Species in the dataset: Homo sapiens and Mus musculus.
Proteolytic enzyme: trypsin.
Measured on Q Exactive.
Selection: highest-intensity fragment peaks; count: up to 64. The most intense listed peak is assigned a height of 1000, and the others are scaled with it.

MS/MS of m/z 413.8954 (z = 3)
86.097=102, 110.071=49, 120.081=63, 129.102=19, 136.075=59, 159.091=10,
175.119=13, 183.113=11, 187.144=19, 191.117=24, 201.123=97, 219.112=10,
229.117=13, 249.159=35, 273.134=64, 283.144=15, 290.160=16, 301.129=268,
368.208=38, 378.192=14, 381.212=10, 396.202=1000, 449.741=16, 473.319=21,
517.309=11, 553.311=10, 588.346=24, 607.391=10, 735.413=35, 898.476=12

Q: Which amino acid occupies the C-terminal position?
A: Residue: lysine (K).

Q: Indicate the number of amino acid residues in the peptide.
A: Residues: 10.

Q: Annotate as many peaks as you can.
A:
- y4, 473.319
- y5 +D, 588.346
- y6 +F, 735.413
- y6²⁺, 368.208
- y7 +Y, 898.476
- y7²⁺, 449.741
- b2 +DL, 229.117
- y1-H2O, 129.102
- a2, 201.123
- immonium L/I, 86.097
- immonium F, 120.081
- immonium Y, 136.075

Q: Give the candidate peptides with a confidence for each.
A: DLLYFDGLRK
P(correct): 99%

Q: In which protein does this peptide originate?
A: Plakophilin-3 (PKP3, Q9Y446, Homo sapiens), residues 738 to 747 (other genes whose proteins hold it: 1).